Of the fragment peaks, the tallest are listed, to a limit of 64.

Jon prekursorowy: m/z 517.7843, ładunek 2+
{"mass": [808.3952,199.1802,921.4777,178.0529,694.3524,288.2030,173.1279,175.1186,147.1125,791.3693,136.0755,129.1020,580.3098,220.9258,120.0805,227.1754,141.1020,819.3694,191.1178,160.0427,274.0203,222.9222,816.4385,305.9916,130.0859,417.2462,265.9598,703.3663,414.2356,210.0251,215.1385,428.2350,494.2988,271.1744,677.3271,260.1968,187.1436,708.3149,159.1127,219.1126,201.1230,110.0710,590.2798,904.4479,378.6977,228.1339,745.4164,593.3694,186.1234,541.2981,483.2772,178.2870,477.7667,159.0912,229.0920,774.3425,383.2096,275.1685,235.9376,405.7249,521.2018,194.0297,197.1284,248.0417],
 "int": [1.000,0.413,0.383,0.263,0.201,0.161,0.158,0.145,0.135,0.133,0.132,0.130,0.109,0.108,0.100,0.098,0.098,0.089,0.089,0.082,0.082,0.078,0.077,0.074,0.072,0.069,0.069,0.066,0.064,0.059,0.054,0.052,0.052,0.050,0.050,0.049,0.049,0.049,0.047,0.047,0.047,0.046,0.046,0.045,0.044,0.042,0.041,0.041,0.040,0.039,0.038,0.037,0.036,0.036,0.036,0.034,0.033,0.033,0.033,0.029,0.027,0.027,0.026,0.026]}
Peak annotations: 136.08 [imm Y], 175.12 [y1], 199.18 [a2], 227.18 [b2], 228.13 [internal LN], 229.09 [internal NN], 271.17 [y2-NH3], 288.20 [y2], 417.25 [y3], 521.20 [internal NNYE], 580.31 [y4], 677.33 [y5-NH3], 694.35 [y5], 791.37 [y6-NH3], 808.40 [y6], 904.45 [y7-NH3], 921.48 [y7]
Peptide call: ILNNYEIR
Confidence in the match: 99%
PTMs: none; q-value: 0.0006

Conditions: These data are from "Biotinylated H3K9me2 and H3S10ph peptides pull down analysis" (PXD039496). Sample from Mus musculus. The sample: strain: EGFP-SSC cell line; material: spermatogonial stem cell lysate; treatment: H3S10ph peptide bait; time: 48 h differentiation co-culture; extract: biotin-streptavidin peptide pull-down, on-bead digest. The protein sample was treated with trypsin for digestion. These spectra were measured on Orbitrap Fusion Lumos. The peak lists were processed by MaxQuant, which moves fragments of known charge to their 1+ m/z.